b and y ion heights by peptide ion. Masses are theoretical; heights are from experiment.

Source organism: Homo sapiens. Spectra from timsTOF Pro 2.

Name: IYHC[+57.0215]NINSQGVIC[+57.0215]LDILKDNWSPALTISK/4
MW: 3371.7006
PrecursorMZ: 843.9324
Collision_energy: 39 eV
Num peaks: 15
414.214 51 b_3
448.277 34 y_4
561.361 41 y_5
594.267 45 b_10^2+
643.801 100 b_11^2+
680.367 27 y_12^2+
688.287 28 b_5
729.451 31 y_7
801.371 8 b_6
816.483 8 y_8
987.522 8 y_17^2+
1002.562 9 y_9
1129.059 11 b_19^2+
1187.526 9 b_10
1231.632 24 y_11

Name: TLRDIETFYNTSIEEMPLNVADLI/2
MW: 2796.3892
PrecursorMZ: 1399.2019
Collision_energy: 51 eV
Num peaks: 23
360.213 20 y_3
371.240 18 b_3
486.267 18 b_4
530.318 44 y_5
599.351 46 b_5
644.361 46 y_6
728.394 47 b_6
757.445 38 y_7
829.441 23 b_7
854.498 100 y_8
976.510 51 b_8
985.539 29 y_9
1114.581 6 y_10
1139.573 27 b_9
1243.624 56 y_11
1253.616 29 b_10
1354.664 40 b_11
1356.708 8 y_12
1443.740 18 y_13
1544.788 6 y_14
1554.780 58 b_13
1658.831 6 y_15
1683.822 36 b_14

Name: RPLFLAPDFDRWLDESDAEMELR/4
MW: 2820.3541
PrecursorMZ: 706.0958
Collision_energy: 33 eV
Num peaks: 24
349.721 19 b_6^2+
367.245 52 b_3
417.246 63 y_3
514.314 86 b_4
529.295 19 b_9^2+
548.286 100 y_4
627.398 31 b_5
677.329 60 y_5
698.435 80 b_6
748.366 75 y_6
863.393 18 y_7
871.954 39 b_14^2+
882.896 50 y_14^2+
910.515 23 b_8
936.476 43 b_15^2+
956.431 41 y_15^2+
1037.505 21 b_17^2+
1062.471 28 y_17^2+
1073.024 36 b_18^2+
1079.467 50 y_9
1137.545 31 b_19^2+
1172.610 8 b_10
1194.494 9 y_10
1493.658 9 y_12

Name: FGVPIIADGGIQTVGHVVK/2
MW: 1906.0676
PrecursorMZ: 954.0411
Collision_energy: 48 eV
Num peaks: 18
304.166 45 b_3
345.250 100 y_3
482.309 48 y_4
514.302 61 b_5
539.330 34 y_5
627.386 69 b_6
638.398 35 y_6
698.424 31 b_7
739.446 12 y_7
867.505 92 y_8
980.589 63 y_9
1037.610 46 y_10
1094.632 39 y_11
1209.659 58 y_12
1280.696 72 y_13
1393.780 12 y_14
1506.864 30 y_15
1603.917 12 y_16

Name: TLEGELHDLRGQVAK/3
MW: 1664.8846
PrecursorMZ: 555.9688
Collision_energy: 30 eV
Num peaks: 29
215.139 13 b_2
218.150 9 y_2
344.182 13 b_3
386.245 46 y_7^2+
401.203 10 b_4
443.759 16 y_8^2+
445.277 2 y_4
502.298 7 y_5
504.753 11 b_9^2+
512.288 51 y_9^2+
530.246 2 b_5
568.830 50 y_10^2+
611.315 9 b_11^2+
633.352 11 y_11^2+
643.330 9 b_6
658.399 6 y_6
661.862 100 y_12^2+
675.344 2 b_12^2+
726.384 69 y_13^2+
760.397 12 b_14^2+
771.484 34 y_7
780.389 5 b_7
782.926 7 y_14^2+
886.510 34 y_8
895.416 7 b_8
1008.500 10 b_9
1023.569 21 y_9
1136.653 2 y_10
1322.718 9 y_12